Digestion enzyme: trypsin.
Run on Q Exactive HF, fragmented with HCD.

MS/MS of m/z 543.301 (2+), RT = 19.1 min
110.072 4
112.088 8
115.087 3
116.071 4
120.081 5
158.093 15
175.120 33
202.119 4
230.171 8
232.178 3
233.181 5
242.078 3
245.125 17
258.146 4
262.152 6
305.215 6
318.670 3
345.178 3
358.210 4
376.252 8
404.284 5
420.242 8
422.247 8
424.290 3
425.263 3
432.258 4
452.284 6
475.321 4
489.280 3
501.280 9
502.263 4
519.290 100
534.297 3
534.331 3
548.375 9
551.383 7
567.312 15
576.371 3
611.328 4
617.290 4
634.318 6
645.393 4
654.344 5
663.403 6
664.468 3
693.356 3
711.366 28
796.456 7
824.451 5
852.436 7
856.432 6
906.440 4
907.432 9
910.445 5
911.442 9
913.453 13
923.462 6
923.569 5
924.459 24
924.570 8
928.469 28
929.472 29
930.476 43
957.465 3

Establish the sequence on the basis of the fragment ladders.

Precursor m/z = 543.301, charge = 2+, neutral mass = 1084.587 Da.

y ions in order from the C-terminus, measured from water plus a proton (19.018):
y1 175.120: +156.102 = R
y2 262.152: +87.032 = S
y4 432.258: +170.106 = a gap that fits A + V, or G + L/I (order open)
y5 519.290: +87.032 = S
y6 634.318: +115.028 = D
Whole peptide (MH+) minus the last y ion: 451.28 = F with the terminal +304.21

Take a proton (1.007) as the start and read the b series from the N-terminus:
b1 452.284: +451.277 = F with the terminal +304.21
b2 567.312: +115.028 = D
b3 654.344: +87.032 = S
b4 711.366: +57.022 = G
b5 824.451: +113.085 = L/I
What remains between the final b ion and the whole peptide (MH+, less water)? 243.13 = a gap that fits R + S (order open)

The spectrum is assigned to (tmtpro)-FDSGLSR, calculated mass 1084.584 Da. These steps cannot tell L from I.

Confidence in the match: 99%
Identified fragments: {"112.088": "immonium R-17", "120.081": "immonium F", "158.093": "y1-17", "175.120": "y1", "245.125": "y2-17", "258.146": "internal SGL", "262.152": "y2", "305.215": "whole tag", "345.178": "internal SGLS", "358.210": "y3-17", "424.290": "a1", "432.258": "y4", "452.284": "b1", "501.280": "y5-18", "502.263": "y5-17", "519.290": "y5", "534.297": "parent-18^2+", "567.312": "b2", "617.290": "y6-17", "634.318": "y6", "654.344": "b3", "693.356": "b4-18", "711.366": "b4", "796.456": "a5", "824.451": "b5"}